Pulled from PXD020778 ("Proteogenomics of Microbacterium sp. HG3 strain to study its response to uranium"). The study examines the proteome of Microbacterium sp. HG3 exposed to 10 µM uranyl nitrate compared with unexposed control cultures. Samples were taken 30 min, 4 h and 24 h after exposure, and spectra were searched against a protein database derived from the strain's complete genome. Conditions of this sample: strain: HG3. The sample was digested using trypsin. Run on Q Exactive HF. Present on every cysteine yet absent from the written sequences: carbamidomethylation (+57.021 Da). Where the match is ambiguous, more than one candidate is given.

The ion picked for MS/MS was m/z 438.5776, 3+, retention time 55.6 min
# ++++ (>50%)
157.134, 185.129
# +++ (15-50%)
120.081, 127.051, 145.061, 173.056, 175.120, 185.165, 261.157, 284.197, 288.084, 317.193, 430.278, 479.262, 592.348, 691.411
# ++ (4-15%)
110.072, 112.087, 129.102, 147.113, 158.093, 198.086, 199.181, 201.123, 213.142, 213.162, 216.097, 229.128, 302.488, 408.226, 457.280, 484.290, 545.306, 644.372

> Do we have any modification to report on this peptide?
No, none.

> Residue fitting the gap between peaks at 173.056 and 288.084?
The interval measures 115.028 and matches aspartate (D), residue mass 115.027.

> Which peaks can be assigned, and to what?
imm. R-NH3 112.087
a2 145.061
y1-NH3 158.093
b2 173.056
y1 175.120
y2-NH3 229.128
b3 288.084
y3 317.193
y4 430.278
y8++ 457.280
internal-IRVD 484.290
y5 545.306
y6 644.372

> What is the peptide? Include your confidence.
1. DGDLIRVDIAAR, 99%
Probable co-eluting peptide: ALVLAFNK (2+, m/z 438.27): y1 147.113, b2 185.129, y2 261.157, b3 284.197, y3 408.226, y4 479.262, y5 592.348, y6 691.411